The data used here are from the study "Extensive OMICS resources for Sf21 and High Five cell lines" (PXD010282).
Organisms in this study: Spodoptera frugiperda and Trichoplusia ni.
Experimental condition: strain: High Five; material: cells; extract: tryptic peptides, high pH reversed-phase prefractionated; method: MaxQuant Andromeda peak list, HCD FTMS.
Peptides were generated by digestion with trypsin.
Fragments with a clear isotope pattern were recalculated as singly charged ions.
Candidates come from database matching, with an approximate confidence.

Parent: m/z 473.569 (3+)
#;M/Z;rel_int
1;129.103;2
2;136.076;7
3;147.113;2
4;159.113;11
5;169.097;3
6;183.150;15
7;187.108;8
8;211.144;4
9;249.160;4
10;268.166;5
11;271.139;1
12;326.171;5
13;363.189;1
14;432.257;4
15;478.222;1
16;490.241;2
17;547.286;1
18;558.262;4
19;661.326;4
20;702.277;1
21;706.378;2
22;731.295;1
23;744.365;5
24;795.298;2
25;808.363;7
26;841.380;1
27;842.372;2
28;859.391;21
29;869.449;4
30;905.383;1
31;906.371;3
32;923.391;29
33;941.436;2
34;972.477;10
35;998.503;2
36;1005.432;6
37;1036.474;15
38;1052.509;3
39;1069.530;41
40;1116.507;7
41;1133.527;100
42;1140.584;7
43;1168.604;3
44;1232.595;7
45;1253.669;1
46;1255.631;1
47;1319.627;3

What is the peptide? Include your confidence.
VSVPIDM(+15.99)NDREK - 99%

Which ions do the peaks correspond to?
y1 at 147.113; y3 at 432.257; y4 at 547.286; y5 at 661.326; y6 at 808.363; y7 at 923.391; y8 at 1036.474; y9 at 1133.527; y10 at 1232.595; y11 at 1319.627; b2 at 187.108; y1-H2O at 129.103; y6-CH4SO at 744.365; y7-CH4SO at 859.391; y7-H2O at 905.383; y7-NH3 at 906.371; y8-CH4SO at 972.477; y9-CH4SO at 1069.530; y9-NH3 at 1116.507; y9-H2O^2+ at 558.262; y10-CH4SO at 1168.604; y11-CH4SO at 1255.631; b2-H2O at 169.097; b3-H2O at 268.166; a2 at 159.113; int. PI-CO at 183.150; int. PI at 211.144; int. PID at 326.171; int. PIDM(+15.99)ND at 702.277